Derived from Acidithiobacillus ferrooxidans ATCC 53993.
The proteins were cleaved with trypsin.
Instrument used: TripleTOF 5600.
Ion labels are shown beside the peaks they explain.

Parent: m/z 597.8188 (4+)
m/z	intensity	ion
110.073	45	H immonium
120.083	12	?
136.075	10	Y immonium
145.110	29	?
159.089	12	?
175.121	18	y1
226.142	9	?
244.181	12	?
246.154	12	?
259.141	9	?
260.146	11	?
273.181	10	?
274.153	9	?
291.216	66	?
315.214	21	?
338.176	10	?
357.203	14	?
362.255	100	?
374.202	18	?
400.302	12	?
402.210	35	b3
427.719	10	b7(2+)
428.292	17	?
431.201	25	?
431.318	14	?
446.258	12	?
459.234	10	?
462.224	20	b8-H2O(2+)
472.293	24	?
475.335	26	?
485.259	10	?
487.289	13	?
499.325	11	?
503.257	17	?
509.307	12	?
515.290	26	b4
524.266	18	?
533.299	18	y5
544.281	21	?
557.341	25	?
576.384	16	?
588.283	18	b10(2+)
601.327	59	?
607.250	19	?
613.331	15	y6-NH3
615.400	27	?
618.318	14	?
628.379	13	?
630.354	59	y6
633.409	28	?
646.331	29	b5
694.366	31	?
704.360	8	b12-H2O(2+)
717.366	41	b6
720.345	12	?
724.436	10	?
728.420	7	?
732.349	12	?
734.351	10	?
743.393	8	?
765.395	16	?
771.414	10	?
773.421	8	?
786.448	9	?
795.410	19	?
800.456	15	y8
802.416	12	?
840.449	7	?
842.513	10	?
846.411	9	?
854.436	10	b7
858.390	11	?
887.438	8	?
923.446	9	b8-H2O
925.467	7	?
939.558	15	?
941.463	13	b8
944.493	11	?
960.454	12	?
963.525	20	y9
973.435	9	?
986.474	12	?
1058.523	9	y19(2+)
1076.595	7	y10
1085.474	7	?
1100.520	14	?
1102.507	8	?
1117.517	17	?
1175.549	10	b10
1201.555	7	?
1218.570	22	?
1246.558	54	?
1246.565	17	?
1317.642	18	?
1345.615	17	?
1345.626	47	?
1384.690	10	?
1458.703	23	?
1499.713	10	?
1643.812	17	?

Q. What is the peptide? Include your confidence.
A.
#1 (itraq4)-AGELMAHSYAHLYGIPSTGLR: 0.99
Further peaks fit a co-eluting peptide: (itraq4)-DNGIGMNRDEVIANIGTIAK(itraq4)/4 at m/z 598.08, with 291.22 (y1), 431.20 (b3), 475.34 (y3), 544.28 (b4), 576.38 (y4), 1117.52 (b9), 1246.56 (b10), 1345.63 (b11), 1458.70 (b12)